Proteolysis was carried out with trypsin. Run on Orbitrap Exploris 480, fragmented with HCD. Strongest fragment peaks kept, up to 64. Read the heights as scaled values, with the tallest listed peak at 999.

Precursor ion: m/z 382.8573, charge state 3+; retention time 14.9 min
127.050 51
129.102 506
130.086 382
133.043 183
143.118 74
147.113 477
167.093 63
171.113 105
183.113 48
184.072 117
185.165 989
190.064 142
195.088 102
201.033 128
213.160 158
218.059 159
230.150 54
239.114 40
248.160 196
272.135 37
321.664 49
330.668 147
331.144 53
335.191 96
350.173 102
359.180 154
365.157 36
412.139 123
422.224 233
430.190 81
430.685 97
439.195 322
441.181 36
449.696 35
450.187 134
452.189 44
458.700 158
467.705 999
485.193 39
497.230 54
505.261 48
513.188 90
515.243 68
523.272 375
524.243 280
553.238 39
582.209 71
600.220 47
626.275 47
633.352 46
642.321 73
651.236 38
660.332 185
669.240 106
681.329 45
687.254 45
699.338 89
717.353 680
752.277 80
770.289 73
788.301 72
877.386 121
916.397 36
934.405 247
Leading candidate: VLGC[Carbamidomethyl]GHTSSTK
Chance of being right: 99%
Modifications: carbamidomethylation on C4; Calculated monoisotopic mass: 1145.5499 Da; Precursor error: +0.1 ppm; Matched intensity: 84%; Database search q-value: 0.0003; Measured neutral mass: 1145.550 Da; Order not shown by the fragments: none
Interpreted peaks: 129.10: y(1)-H2O | 130.09: y(1)-NH3 | 133.04: immonium C(cam) | 143.12: int LG-CO | 147.11: y(1) | 167.09: int GH-CO | 171.11: int LG | 185.17: a(2) | 190.06: int GC[Carbamidomethyl]-CO | 195.09: int GH | 213.16: b(2) | 218.06: int GC[Carbamidomethyl] | 230.15: y(2)-H2O | 239.11: int HT | 248.16: y(2) | 321.66: y(6)-H2O++ | 330.67: y(6)++ | 331.14: int LGC[Carbamidomethyl] | 335.19: y(3) | 350.17: y(7)-H2O++ | 359.18: y(7)++ | 412.14: int GC[Carbamidomethyl]GH | 422.22: y(4) | 430.19: y(8)-H2O++ | 430.69: y(8)-NH3++ | 439.20: y(8)++ | 458.70: y(9)-H2O++ | 467.71: y(9)++ | 505.26: y(5)-H2O | 515.24: y(10)-H2O++ | 523.27: y(5) | 524.24: y(10)++ | 642.32: y(6)-H2O | 660.33: y(6) | 699.34: y(7)-H2O | 717.35: y(7) | 877.39: y(8) | 916.40: y(9)-H2O | 934.41: y(9)